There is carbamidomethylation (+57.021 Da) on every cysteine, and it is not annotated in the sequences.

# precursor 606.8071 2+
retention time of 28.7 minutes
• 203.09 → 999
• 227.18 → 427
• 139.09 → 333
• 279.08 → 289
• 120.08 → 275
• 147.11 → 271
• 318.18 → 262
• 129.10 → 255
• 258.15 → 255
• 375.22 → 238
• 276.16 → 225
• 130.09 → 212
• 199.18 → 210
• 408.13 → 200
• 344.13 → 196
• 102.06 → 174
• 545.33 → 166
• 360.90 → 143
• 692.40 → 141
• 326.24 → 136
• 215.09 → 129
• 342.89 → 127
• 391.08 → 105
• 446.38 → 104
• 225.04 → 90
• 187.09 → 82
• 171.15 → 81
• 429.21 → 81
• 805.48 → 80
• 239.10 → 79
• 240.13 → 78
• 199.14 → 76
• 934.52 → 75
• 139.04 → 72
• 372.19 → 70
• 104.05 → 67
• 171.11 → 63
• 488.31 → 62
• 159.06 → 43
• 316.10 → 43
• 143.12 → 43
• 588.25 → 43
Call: M[Oxidation]MELFGLVEK (prob. 0.60) / MM[Oxidation]ELFGLVEK (prob. 0.40)
Same sequence; the site is what is uncertain.
Protein: Collagen alpha-1(XIV) chain (COL14A1, A0A9L0RD15)
Protein positions: 1232-1241
Measured neutral mass: 1211.600 Da
Marked peaks for the leading candidate:
mz,ion
279.08,b2+
120.08,imm F
147.11,y1+
318.18,internal LFG
129.10,y1-H2O+
258.15,y2-H2O+
375.22,y3+
276.16,y2+
130.09,y1-NH3+
408.13,b3+
344.13,b3-CH4SO+
102.06,imm E
545.33,y5+
692.40,y6+
215.09,b2-CH4SO+
805.48,y7+
934.52,y8+
104.05,imm M
488.31,y4+

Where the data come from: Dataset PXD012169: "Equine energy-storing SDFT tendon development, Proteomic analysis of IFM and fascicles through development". Sample source (organism): Equus caballus. Sample conditions: material: superficial digital flexor tendon interfascicular matrix; time: foetus (6-9 months gestation). The enzyme used for digestion was trypsin. MS used: Q Exactive.